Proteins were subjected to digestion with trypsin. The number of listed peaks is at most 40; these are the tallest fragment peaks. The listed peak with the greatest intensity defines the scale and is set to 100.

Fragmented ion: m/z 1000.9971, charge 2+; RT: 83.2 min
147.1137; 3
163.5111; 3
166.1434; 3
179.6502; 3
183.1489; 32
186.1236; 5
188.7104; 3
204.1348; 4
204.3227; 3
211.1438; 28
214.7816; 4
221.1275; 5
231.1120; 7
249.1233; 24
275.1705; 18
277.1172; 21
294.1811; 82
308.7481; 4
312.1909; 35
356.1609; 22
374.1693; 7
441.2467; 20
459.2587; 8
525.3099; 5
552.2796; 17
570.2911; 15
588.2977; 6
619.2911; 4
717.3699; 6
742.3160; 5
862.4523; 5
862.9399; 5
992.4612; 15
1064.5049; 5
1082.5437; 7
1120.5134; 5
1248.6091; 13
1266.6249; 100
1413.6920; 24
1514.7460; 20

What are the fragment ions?
ion	m/z
y1	147.1137
y2	204.1348
y3	275.1705
y5	525.3099
y8	862.4523
y10	1082.5437
y12	1266.6249
y13	1413.6920
y14	1514.7460
y16(2+)	862.9399
b2	277.1172
b3	374.1693
b5	588.2977
y2-H2O	186.1236
y12-H2O	1248.6091
b3-H2O	356.1609
b5-H2O	570.2911
b6-H2O	717.3699
a2	249.1233
PL-CO internal	183.1489
PL internal	211.1438
PLT-H2O internal	294.1811
PLT internal	312.1909
FPLT internal	459.2587

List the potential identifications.
EFPLTFPSGYHAEHLAGK
Certainty: 0.99

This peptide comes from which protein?
Trigger factor (tig, Q9ZL49, Helicobacter pylori), residues 216 to 233.

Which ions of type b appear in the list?
b2, b3 and b5.